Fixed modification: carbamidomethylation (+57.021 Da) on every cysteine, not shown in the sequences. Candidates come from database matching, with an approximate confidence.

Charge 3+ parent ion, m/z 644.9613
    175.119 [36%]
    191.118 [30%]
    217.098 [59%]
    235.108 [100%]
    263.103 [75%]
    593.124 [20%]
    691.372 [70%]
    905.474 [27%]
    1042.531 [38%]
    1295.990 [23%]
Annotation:
m/z 235.11: a2
m/z 263.10: b2
m/z 691.37: y7
m/z 1042.53: y10
m/z 175.12: y1
m/z 905.47: y9
Rank 1: FDSSTSEHHDVGATTSVR, high
Precursor error: +0.6 ppm
Explained intensity: 72%
Bond coverage: 5 of 17
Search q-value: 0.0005
Protein match: tRNA pseudouridine synthase A-like protein (LtaPh_1909300, A0A640KFM5)
Protein positions: 97-114
Observed mass: 1931.862 Da
Residues the ladder does not order: F1-D2, S3-H8, D10-V11, G12-V17

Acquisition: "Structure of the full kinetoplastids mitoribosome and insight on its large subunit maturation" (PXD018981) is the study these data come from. The study covers Leishmania tarentolae and Trypanosoma cruzi cruzi. Proteolysis was carried out with trypsin. Mass spectrometer Q Exactive, fragmentation HCD.